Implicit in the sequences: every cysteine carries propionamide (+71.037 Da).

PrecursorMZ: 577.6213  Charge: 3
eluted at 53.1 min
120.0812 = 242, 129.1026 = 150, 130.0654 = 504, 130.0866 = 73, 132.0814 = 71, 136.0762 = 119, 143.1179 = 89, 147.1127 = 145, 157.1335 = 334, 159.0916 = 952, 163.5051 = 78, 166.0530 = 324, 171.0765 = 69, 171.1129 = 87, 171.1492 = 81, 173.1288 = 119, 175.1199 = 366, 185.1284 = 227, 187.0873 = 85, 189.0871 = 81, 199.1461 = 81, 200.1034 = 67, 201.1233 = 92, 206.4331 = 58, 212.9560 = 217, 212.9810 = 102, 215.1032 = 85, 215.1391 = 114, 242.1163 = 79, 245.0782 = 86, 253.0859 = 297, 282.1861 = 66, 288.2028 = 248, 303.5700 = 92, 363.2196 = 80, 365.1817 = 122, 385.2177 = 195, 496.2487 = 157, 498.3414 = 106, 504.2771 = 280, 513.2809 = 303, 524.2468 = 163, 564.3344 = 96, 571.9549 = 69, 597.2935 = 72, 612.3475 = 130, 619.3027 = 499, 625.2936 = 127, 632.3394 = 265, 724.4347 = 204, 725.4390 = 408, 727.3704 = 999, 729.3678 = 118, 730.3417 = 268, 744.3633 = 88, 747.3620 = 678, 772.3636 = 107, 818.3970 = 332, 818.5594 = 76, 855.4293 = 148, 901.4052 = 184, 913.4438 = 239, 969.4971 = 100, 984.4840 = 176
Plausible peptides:
1. RLDQVDWAQDSELR	almost certain, 99%
Precursor mass error: +2.1 ppm
Matched intensity: 48%
Bonds covered: 10 of 13
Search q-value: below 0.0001
Protein match: Tankyrase 1 binding protein 1 (TNKS1BP1, A0A3Q1N4H7)
Protein positions: 1398-1411
Species: Bos taurus
Order not fixed by the main ion series: R1-D3, S11-E12
Matched peaks: 159.0916 [imm W]; 175.1199 [y(1)]; 200.1034 [int AQ]; 215.1032 [int VD]; 288.2028 [y(2)]; 365.1817 [y(6)-H2O 2+]; 385.2177 [b(3)]; 496.2487 [b(4)-NH3]; 504.2771 [y(4)]; 513.2809 [b(4)]; 612.3475 [b(5)]; 619.3027 [y(5)]; 727.3704 [b(6)]; 730.3417 [y(6)-NH3]; 747.3620 [y(6)]; 818.3970 [y(7)]; 913.4438 [b(7)]; 984.4840 [b(8)]

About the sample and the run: The specimen is from Bos taurus. Kidney cortex and medulla powder was lysed, separated by SDS-PAGE, and each lane cut into 10 slices for in-gel trypsin digestion. Peptides were run on EASY-nLC 1200 C18 nanoLC with a Q Exactive HF Orbitrap; slice data merged per animal. Sample details: strain: German Holstein; material: kidney cortex and medulla; medium: total mixed ration, 15% crude protein. Digestion enzyme: trypsin. Measured on Q Exactive HF.